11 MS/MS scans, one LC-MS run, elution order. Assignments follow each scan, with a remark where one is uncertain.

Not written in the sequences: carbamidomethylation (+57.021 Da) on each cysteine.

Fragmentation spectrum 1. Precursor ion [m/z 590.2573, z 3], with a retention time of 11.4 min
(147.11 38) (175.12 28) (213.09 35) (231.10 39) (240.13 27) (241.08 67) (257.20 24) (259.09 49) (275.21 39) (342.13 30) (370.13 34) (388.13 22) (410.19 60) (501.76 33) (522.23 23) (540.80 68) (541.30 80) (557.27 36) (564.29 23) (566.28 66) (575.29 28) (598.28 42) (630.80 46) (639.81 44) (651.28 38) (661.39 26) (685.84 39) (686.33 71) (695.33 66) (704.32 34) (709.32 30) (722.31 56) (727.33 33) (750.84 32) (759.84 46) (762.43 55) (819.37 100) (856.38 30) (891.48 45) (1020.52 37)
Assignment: SGSS[Phospho]PPKQTPAESQCK
Chance of being right: 0.55
Competing matches: S[Phospho]GSSPPKQTPAESQCK [0.20]; SGS[Phospho]SPPKQTPAESQCK [0.10]
Localization is not certain.
Peak assignments for the first candidate:
(147.11 38) [y1] (175.12 28) [?] (213.09 35) [?] (231.10 39) [?] (240.13 27) [?] (241.08 67) [?] (257.20 24) [?] (259.09 49) [?] (275.21 39) [?] (342.13 30) [?] (370.13 34) [?] (388.13 22) [?] (410.19 60) [y7 2+] (501.76 33) [?] (522.23 23) [y4] (540.80 68) [?] (541.30 80) [?] (557.27 36) [?] (564.29 23) [?] (566.28 66) [?] (575.29 28) [b12-H3PO4 2+] (598.28 42) [?] (630.80 46) [?] (639.81 44) [?] (651.28 38) [y5] (661.39 26) [?] (685.84 39) [y12 2+] (686.33 71) [?] (695.33 66) [?] (704.32 34) [?] (709.32 30) [?] (722.31 56) [y6] (727.33 33) [?] (750.84 32) [?] (759.84 46) [?] (762.43 55) [?] (819.37 100) [y7] (856.38 30) [?] (891.48 45) [?] (1020.52 37) [b11-H3PO4]

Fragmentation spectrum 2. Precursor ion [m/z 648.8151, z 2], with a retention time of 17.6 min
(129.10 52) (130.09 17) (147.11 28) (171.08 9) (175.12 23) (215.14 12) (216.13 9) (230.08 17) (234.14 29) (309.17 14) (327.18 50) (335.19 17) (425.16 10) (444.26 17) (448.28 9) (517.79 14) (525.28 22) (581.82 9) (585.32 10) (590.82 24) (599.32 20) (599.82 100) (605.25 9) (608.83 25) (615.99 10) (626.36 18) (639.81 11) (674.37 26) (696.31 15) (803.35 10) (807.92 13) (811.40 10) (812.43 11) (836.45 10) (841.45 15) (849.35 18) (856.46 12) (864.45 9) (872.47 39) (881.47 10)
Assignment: RST[Phospho]PTPELTSK
Chance of being right: 0.65
Competing matches: RS[Phospho]TPTPELTSK [0.30]
Localization is not certain.
Peak assignments for the first candidate:
(129.10 52) [y1-H2O] (130.09 17) [y1-NH3] (147.11 28) [y1] (171.08 9) [?] (175.12 23) [?] (215.14 12) [int. LT] (216.13 9) [y2-H2O] (230.08 17) [?] (234.14 29) [y2] (309.17 14) [?] (327.18 50) [b3-H3PO4] (335.19 17) [y3] (425.16 10) [b3] (444.26 17) [?] (448.28 9) [y4] (517.79 14) [?] (525.28 22) [b5-H3PO4] (581.82 9) [?] (585.32 10) [?] (590.82 24) [?] (599.32 20) [?] (599.82 100) [precursor-H3PO4 2+] (605.25 9) [b5-H2O] (608.83 25) [?] (615.99 10) [?] (626.36 18) [?] (639.81 11) [precursor-H2O 2+] (674.37 26) [y6] (696.31 15) [?] (803.35 10) [?] (807.92 13) [?] (811.40 10) [?] (812.43 11) [?] (836.45 10) [?] (841.45 15) [?] (849.35 18) [b7] (856.46 12) [?] (864.45 9) [b8-H3PO4] (872.47 39) [y8] (881.47 10) [?]

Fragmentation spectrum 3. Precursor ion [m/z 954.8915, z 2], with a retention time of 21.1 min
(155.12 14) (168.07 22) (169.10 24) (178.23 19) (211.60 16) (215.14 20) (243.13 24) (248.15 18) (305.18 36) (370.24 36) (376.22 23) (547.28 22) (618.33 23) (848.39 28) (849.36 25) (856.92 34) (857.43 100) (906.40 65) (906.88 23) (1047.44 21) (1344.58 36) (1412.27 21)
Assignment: KAAVLS[Phospho]DS[Phospho]EDDAGNASAK
Chance of being right: 0.90
Peak assignments:
(155.12 14) [?] (168.07 22) [?] (169.10 24) [?] (178.23 19) [?] (211.60 16) [?] (215.14 20) [?] (243.13 24) [?] (248.15 18) [?] (305.18 36) [y3] (370.24 36) [b4] (376.22 23) [y4] (547.28 22) [y6] (618.33 23) [y7] (848.39 28) [y9] (849.36 25) [?] (856.92 34) [?] (857.43 100) [?] (906.40 65) [?] (906.88 23) [?] (1047.44 21) [?] (1344.58 36) [?] (1412.27 21) [?]

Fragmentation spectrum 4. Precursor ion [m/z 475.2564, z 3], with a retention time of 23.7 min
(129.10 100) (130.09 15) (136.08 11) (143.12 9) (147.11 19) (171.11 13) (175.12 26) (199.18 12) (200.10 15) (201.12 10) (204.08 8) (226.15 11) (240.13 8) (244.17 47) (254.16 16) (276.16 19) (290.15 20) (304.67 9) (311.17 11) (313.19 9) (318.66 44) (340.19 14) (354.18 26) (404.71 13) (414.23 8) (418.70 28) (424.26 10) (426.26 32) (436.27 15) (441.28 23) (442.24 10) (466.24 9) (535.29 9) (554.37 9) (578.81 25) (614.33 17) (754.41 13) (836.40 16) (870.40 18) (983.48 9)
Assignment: KAQIITEKTS[Phospho]PK
Chance of being right: 0.90
Competing matches: KAQIITEKT[Phospho]SPK [0.05]
Localization is not certain.
Peak assignments for the first candidate:
(129.10 100) [y1-H2O] (130.09 15) [y1-NH3] (136.08 11) [?] (143.12 9) [?] (147.11 19) [y1] (171.11 13) [?] (175.12 26) [?] (199.18 12) [?] (200.10 15) [?] (201.12 10) [?] (204.08 8) [?] (226.15 11) [y2-H2O] (240.13 8) [?] (244.17 47) [y2] (254.16 16) [?] (276.16 19) [?] (290.15 20) [?] (304.67 9) [?] (311.17 11) [b3-NH3] (313.19 9) [y3-H3PO4] (318.66 44) [?] (340.19 14) [?] (354.18 26) [?] (404.71 13) [?] (414.23 8) [y4-H3PO4] (418.70 28) [?] (424.26 10) [b4-NH3] (426.26 32) [?] (436.27 15) [?] (441.28 23) [b4] (442.24 10) [?] (466.24 9) [?] (535.29 9) [?] (554.37 9) [b5] (578.81 25) [?] (614.33 17) [?] (754.41 13) [?] (836.40 16) [?] (870.40 18) [y7] (983.48 9) [y8]

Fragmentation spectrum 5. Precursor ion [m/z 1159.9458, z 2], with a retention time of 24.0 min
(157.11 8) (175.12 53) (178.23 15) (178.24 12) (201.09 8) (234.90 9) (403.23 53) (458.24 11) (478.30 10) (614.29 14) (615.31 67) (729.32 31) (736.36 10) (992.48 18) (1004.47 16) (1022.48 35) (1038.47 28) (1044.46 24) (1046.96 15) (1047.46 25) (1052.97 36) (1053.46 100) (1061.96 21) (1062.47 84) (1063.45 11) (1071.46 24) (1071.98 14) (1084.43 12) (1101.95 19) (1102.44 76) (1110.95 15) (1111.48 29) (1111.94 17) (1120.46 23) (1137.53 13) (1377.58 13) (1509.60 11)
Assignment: TEARSS[Phospho]DEENGPPSS[Phospho]PDLDR
Chance of being right: 0.45
Competing matches: TEARS[Phospho]SDEENGPPSS[Phospho]PDLDR [0.35]
Localization is not certain.
Peak assignments for the first candidate:
(157.11 8) [y1-H2O] (175.12 53) [y1] (178.23 15) [?] (178.24 12) [?] (201.09 8) [?] (234.90 9) [?] (403.23 53) [y3] (458.24 11) [b4] (478.30 10) [?] (614.29 14) [b6-H3PO4] (615.31 67) [y5] (729.32 31) [b7-H3PO4] (736.36 10) [?] (992.48 18) [?] (1004.47 16) [?] (1022.48 35) [y10-H3PO4] (1038.47 28) [?] (1044.46 24) [?] (1046.96 15) [?] (1047.46 25) [?] (1052.97 36) [?] (1053.46 100) [?] (1061.96 21) [?] (1062.47 84) [?] (1063.45 11) [y9] (1071.46 24) [?] (1071.98 14) [?] (1084.43 12) [?] (1101.95 19) [?] (1102.44 76) [y10-H2O] (1110.95 15) [precursor-H3PO4 2+] (1111.48 29) [?] (1111.94 17) [?] (1120.46 23) [y10] (1137.53 13) [?] (1377.58 13) [?] (1509.60 11) [?]

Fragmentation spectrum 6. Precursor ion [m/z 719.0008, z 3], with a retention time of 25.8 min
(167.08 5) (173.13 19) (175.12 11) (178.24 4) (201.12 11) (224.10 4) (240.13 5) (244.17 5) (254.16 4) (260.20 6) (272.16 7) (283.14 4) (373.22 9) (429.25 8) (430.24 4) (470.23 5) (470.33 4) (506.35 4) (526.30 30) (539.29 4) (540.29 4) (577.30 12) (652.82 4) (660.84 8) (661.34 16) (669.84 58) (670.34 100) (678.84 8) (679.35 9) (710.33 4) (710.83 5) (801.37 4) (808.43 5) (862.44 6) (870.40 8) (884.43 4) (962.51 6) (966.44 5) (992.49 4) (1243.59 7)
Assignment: SLAASGAQQPDS[Phospho]PGGPQPPGQK
Chance of being right: 0.85
Peak assignments:
(167.08 5) [?] (173.13 19) [a2] (175.12 11) [?] (178.24 4) [?] (201.12 11) [b2] (224.10 4) [?] (240.13 5) [?] (244.17 5) [a3] (254.16 4) [?] (260.20 6) [?] (272.16 7) [b3] (283.14 4) [int. GPQ] (373.22 9) [?] (429.25 8) [y4] (430.24 4) [?] (470.23 5) [?] (470.33 4) [?] (506.35 4) [?] (526.30 30) [y5] (539.29 4) [?] (540.29 4) [b7-H2O] (577.30 12) [?] (652.82 4) [?] (660.84 8) [?] (661.34 16) [?] (669.84 58) [?] (670.34 100) [?] (678.84 8) [?] (679.35 9) [?] (710.33 4) [?] (710.83 5) [?] (801.37 4) [?] (808.43 5) [y8] (862.44 6) [?] (870.40 8) [?] (884.43 4) [?] (962.51 6) [y10] (966.44 5) [?] (992.49 4) [?] (1243.59 7) [y13-H3PO4]

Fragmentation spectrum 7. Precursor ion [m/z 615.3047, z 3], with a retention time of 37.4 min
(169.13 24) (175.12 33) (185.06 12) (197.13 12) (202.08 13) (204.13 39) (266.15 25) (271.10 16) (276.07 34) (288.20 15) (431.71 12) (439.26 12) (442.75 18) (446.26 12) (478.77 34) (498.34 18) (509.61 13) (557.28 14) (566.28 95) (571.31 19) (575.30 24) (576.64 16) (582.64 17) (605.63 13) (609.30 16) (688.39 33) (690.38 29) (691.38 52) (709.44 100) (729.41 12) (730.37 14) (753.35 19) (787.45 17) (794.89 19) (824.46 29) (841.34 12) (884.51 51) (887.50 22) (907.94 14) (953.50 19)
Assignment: SNS[Phospho]PQKHTPVLELEGK
Chance of being right: 0.65
Competing matches: SNSPQKHT[Phospho]PVLELEGK [0.35]
Localization is not certain.
Peak assignments for the first candidate:
(169.13 24) [?] (175.12 33) [?] (185.06 12) [b2-NH3] (197.13 12) [?] (202.08 13) [b2] (204.13 39) [y2] (266.15 25) [?] (271.10 16) [b3-H3PO4] (276.07 34) [?] (288.20 15) [?] (431.71 12) [b8-H3PO4 2+] (439.26 12) [int. PVLE] (442.75 18) [y8 2+] (446.26 12) [y4] (478.77 34) [?] (498.34 18) [?] (509.61 13) [?] (557.28 14) [?] (566.28 95) [?] (571.31 19) [?] (575.30 24) [y5] (576.64 16) [?] (582.64 17) [precursor-H3PO4 3+] (605.63 13) [?] (609.30 16) [precursor-H2O 3+] (688.39 33) [y6] (690.38 29) [?] (691.38 52) [?] (709.44 100) [?] (729.41 12) [y13-H2O 2+] (730.37 14) [?] (753.35 19) [?] (787.45 17) [y7] (794.89 19) [?] (824.46 29) [?] (841.34 12) [b7-H2O] (884.51 51) [y8] (887.50 22) [?] (907.94 14) [?] (953.50 19) [?]
Further peaks fit a co-eluting peptide: DCEDPNPLIR, charge 2, m/z 614.79; its peaks: y1 175.12, b2 276.07, y2 288.20, y4 498.34, y6 709.44, y7 824.46, y8 953.50

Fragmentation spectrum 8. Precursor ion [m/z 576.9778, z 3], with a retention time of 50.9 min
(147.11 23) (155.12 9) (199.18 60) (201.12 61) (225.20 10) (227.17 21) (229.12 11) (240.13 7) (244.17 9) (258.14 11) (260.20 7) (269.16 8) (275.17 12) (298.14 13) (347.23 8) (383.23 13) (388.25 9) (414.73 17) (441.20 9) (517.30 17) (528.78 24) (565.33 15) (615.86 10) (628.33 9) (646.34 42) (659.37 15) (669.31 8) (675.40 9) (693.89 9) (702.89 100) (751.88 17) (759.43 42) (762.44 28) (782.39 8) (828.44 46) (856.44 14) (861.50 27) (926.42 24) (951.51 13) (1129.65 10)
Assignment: ILSSTAS[Phospho]KVSSAGLSLK
Chance of being right: 0.90
Peak assignments:
(147.11 23) [y1] (155.12 9) [?] (199.18 60) [a2] (201.12 61) [int. LS] (225.20 10) [?] (227.17 21) [b2] (229.12 11) [?] (240.13 7) [int. GLS-H2O] (244.17 9) [?] (258.14 11) [int. GLS] (260.20 7) [y2] (269.16 8) [?] (275.17 12) [?] (298.14 13) [?] (347.23 8) [y3] (383.23 13) [b4-H2O] (388.25 9) [?] (414.73 17) [?] (441.20 9) [?] (517.30 17) [?] (528.78 24) [?] (565.33 15) [y12-H3PO4 2+] (615.86 10) [y13-H3PO4 2+] (628.33 9) [?] (646.34 42) [?] (659.37 15) [y14-H3PO4 2+] (669.31 8) [?] (675.40 9) [y7] (693.89 9) [?] (702.89 100) [y15-H3PO4 2+] (751.88 17) [y15 2+] (759.43 42) [y16-H3PO4 2+] (762.44 28) [y8] (782.39 8) [?] (828.44 46) [?] (856.44 14) [?] (861.50 27) [y9] (926.42 24) [?] (951.51 13) [?] (1129.65 10) [y12-H3PO4]

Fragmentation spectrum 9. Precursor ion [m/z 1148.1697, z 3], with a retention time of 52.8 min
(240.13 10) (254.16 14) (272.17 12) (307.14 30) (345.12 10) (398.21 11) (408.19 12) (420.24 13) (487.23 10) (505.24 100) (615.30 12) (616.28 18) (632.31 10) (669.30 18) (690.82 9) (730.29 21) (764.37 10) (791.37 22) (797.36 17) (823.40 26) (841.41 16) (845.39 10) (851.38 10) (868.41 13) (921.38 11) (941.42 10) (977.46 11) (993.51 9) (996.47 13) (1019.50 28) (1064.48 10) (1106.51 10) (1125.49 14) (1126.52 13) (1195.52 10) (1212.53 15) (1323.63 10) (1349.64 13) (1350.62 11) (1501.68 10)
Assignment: CPSPNLQAQESPAAATTTTS[Phospho]PTSSWSAQPTCK
Chance of being right: 0.55
Competing matches: CPSPNLQAQESPAAATTTT[Phospho]SPTSSWSAQPTCK [0.10]; CPSPNLQAQESPAAATTT[Phospho]TSPTSSWSAQPTCK [0.10]; CPSPNLQAQESPAAATT[Phospho]TTSPTSSWSAQPTCK [0.05]
Localization is not certain.
Peak assignments for the first candidate:
(240.13 10) [int. PAA] (254.16 14) [?] (272.17 12) [?] (307.14 30) [y2] (345.12 10) [b3] (398.21 11) [?] (408.19 12) [y3] (420.24 13) [?] (487.23 10) [y4-H2O] (505.24 100) [y4] (615.30 12) [y5-H2O] (616.28 18) [y5-NH3] (632.31 10) [?] (669.30 18) [b6] (690.82 9) [?] (730.29 21) [?] (764.37 10) [?] (791.37 22) [y7] (797.36 17) [b7] (823.40 26) [?] (841.41 16) [?] (845.39 10) [?] (851.38 10) [b8-NH3] (868.41 13) [b8] (921.38 11) [?] (941.42 10) [?] (977.46 11) [y8] (993.51 9) [?] (996.47 13) [b9] (1019.50 28) [?] (1064.48 10) [y9] (1106.51 10) [?] (1125.49 14) [b10] (1126.52 13) [?] (1195.52 10) [b11-NH3] (1212.53 15) [b11] (1323.63 10) [?] (1349.64 13) [y12] (1350.62 11) [?] (1501.68 10) [?]

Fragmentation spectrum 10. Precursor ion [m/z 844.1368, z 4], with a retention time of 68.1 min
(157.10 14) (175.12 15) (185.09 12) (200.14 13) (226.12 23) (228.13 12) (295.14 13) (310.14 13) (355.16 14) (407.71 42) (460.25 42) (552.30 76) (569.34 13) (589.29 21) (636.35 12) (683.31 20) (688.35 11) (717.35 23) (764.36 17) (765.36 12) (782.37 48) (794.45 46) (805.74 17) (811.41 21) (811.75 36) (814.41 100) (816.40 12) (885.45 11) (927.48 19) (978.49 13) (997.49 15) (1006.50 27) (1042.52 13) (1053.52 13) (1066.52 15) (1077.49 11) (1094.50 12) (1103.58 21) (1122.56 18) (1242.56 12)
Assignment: SPPDQSAVPNTPPS[Phospho]T[Phospho]PVKLEEDLPQEPTSR
Chance of being right: 0.80
Competing matches: SPPDQSAVPNT[Phospho]PPST[Phospho]PVKLEEDLPQEPTSR [0.05]
Localization is not certain.
Peak assignments for the first candidate:
(157.10 14) [a2] (175.12 15) [y1] (185.09 12) [b2] (200.14 13) [?] (226.12 23) [int. PQ] (228.13 12) [?] (295.14 13) [?] (310.14 13) [int. PPD] (355.16 14) [int. PQE] (407.71 42) [y7 2+] (460.25 42) [y4] (552.30 76) [?] (569.34 13) [?] (589.29 21) [y5] (636.35 12) [?] (683.31 20) [b7] (688.35 11) [?] (717.35 23) [y6] (764.36 17) [b8-H2O] (765.36 12) [?] (782.37 48) [b8] (794.45 46) [?] (805.74 17) [?] (811.41 21) [?] (811.75 36) [?] (814.41 100) [y7] (816.40 12) [?] (885.45 11) [?] (927.48 19) [y8] (978.49 13) [?] (997.49 15) [?] (1006.50 27) [?] (1042.52 13) [y9] (1053.52 13) [?] (1066.52 15) [?] (1077.49 11) [b11-NH3] (1094.50 12) [?] (1103.58 21) [?] (1122.56 18) [?] (1242.56 12) [?]

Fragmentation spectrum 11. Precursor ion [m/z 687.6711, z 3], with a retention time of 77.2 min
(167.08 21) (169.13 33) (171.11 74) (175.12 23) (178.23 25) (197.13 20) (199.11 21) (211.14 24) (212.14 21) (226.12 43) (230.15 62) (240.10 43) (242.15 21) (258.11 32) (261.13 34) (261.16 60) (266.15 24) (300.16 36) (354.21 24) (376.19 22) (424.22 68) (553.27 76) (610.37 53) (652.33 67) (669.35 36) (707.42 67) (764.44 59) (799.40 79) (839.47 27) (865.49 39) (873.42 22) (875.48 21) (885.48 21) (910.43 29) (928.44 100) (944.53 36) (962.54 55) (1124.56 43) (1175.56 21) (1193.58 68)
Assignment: GLEQLTKS[Phospho]PVEFVEYNK
Chance of being right: 0.90
Competing matches: GLEQLT[Phospho]KSPVEFVEYNK [0.10]
Localization is not certain.
Peak assignments for the first candidate:
(167.08 21) [?] (169.13 33) [int. PV-CO] (171.11 74) [b2] (175.12 23) [?] (178.23 25) [?] (197.13 20) [int. PV] (199.11 21) [?] (211.14 24) [?] (212.14 21) [int. TK-H2O] (226.12 43) [?] (230.15 62) [int. TK] (240.10 43) [int. EQ-H2O] (242.15 21) [int. QL] (258.11 32) [int. EQ] (261.13 34) [?] (261.16 60) [y2] (266.15 24) [?] (300.16 36) [b3] (354.21 24) [?] (376.19 22) [int. VEF] (424.22 68) [y3] (553.27 76) [y4] (610.37 53) [?] (652.33 67) [y5] (669.35 36) [?] (707.42 67) [?] (764.44 59) [?] (799.40 79) [y6] (839.47 27) [b8-H3PO4] (865.49 39) [?] (873.42 22) [?] (875.48 21) [?] (885.48 21) [?] (910.43 29) [y7-H2O] (928.44 100) [y7] (944.53 36) [?] (962.54 55) [?] (1124.56 43) [y9] (1175.56 21) [?] (1193.58 68) [y10-H3PO4]

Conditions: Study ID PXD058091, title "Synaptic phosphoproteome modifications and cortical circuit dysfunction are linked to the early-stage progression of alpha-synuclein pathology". Sample from Mus musculus. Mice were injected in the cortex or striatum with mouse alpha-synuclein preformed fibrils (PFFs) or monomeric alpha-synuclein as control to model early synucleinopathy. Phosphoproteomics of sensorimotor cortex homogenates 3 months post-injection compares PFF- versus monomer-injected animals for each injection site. Experimental condition: strain: C57; material: sensorimotor cortex homogenate; treatment: monomeric alpha-synuclein (control); time: 3 months post-injection; extract: phosphopeptide enrichment (PolyMAC). The digestion used trypsin. The instrument in this experiment was Orbitrap Fusion Lumos; ions were fragmented by HCD.